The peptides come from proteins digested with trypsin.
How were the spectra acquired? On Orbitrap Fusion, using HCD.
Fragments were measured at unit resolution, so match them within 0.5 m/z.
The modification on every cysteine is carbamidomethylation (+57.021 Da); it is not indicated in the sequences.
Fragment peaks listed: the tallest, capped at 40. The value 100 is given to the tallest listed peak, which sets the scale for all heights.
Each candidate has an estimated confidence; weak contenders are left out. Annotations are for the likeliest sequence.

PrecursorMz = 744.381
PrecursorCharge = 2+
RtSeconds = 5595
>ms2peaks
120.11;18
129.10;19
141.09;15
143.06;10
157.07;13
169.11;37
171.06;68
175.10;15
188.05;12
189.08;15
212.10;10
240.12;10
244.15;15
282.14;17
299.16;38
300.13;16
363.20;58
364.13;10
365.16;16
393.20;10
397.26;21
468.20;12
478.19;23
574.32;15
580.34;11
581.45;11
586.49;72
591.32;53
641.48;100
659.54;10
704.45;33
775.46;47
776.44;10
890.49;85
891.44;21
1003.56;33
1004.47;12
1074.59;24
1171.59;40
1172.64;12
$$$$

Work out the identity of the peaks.
- 157.07: y(1)-H2O
- 171.06: b(2)-H2O
- 175.10: y(1)
- 189.08: b(2)
- 299.16: b(3)-H2O
- 363.20: y(3)
- 364.13: y(3) M+1
- 397.26: b(4)-NH3
- 468.20: b(5)-NH3
- 478.19: y(4)
- 574.32: y(5)-NH3
- 580.34: b(6)-H2O
- 581.45: b(6)-NH3
- 586.49: y(11)^2+
- 591.32: y(5)
- 641.48: y(12)-H2O^2+
- 704.45: y(6)
- 775.46: y(7)
- 776.44: y(7) M+1
- 890.49: y(8)
- 891.44: y(8) M+1
- 1003.56: y(9)
- 1004.47: y(9) M+1
- 1074.59: y(10)
- 1171.59: y(11)
- 1172.64: y(11) M+1

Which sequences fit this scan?
STQPAIDAILDGMR - very high

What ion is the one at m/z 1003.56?
mz=1003.56; ion=y(9); description=the last 9 residues (IDAILDGMR), charge 1+